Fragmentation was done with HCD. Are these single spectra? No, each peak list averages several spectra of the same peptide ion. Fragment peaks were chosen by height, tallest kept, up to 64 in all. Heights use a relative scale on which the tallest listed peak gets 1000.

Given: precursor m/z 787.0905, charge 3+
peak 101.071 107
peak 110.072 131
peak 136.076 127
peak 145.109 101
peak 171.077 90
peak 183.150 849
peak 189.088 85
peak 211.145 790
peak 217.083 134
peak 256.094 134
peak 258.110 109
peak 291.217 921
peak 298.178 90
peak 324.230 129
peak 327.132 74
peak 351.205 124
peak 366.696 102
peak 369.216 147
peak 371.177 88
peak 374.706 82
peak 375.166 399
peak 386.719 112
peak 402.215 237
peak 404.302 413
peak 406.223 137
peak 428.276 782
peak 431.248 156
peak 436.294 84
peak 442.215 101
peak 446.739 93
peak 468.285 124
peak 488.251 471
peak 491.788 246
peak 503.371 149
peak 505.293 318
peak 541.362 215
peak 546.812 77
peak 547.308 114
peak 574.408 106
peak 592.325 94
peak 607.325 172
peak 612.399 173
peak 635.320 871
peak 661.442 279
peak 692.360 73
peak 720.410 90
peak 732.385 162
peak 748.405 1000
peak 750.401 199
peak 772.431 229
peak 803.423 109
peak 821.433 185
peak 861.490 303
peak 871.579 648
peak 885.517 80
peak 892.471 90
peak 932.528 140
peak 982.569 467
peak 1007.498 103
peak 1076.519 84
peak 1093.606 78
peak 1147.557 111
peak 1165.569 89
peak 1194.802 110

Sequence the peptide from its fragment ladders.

The neutral mass of the precursor (m/z 787.0905, 3+) is 2358.250 Da.

Beginning at water plus a proton (19.018), read the y ions from the C-terminus:
y1 291.217: +272.199 = K(+144.10)
y2 428.276: +137.059 = H
y3 541.362: +113.086 = L/I
y4 612.399: +71.037 = A
y? 772.431: +160.032 = a gap that fits C + G (order open)
y? 885.517: +113.086 = L/I
y? 982.569: +97.052 = P
MH+ exceeds the last y ion by 1376.69, corresponding to an unread stretch

b ladder as read from the N-terminus, with a proton (1.007) as the base:
b2 375.166: +374.159 = possibly D + D, after taking off the terminal +144.10
b3 488.251: +113.085 = L/I
b4 635.320: +147.069 = F
b5 748.405: +113.085 = L/I
b6 861.490: +113.085 = L/I
b7 932.528: +71.038 = A

The complement of y 982.569 lies 445.17 from b 932.528: an unread stretch

That gives [374.159 Da]LFLLA[445.17 Da]PL[160.032 Da]ALHK[+144.1021]; these steps do not settle the rest. Any L could be I.

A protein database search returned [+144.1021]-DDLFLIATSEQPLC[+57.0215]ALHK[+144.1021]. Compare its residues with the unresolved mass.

[+144.1021]-DD accounts for the 374.159 gap (calc. 374.156).
TSEQ accounts for the 445.17 gap (calc. 445.181).
C[+57.0215] accounts for the 160.032 gap (calc. 160.031).
The whole peptide comes to 2358.250 Da, against 2358.250 measured.

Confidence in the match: secure
Matched peaks:
101.07  imm(Q)
110.07  imm(H)
145.11  whole tag
171.08  internal TS-H2O
183.15  internal PL-CO
189.09  internal TS
211.15  internal PL
217.08  internal SE
258.11  internal EQ
291.22  y1
371.18  internal PLC[+57.0215]
375.17  b2
386.72  y5²⁺
428.28  y2
442.22  internal PLC[+57.0215]A
488.25  b3
491.79  y7²⁺
541.36  y3
547.31  y8-NH3²⁺
607.33  a4
612.40  y4
635.32  b4
692.36  internal PLC[+57.0215]ALH
720.41  a5
748.41  b5
772.43  y5
861.49  b6
885.52  y6
932.53  b7
982.57  y7
1093.61  y8-NH3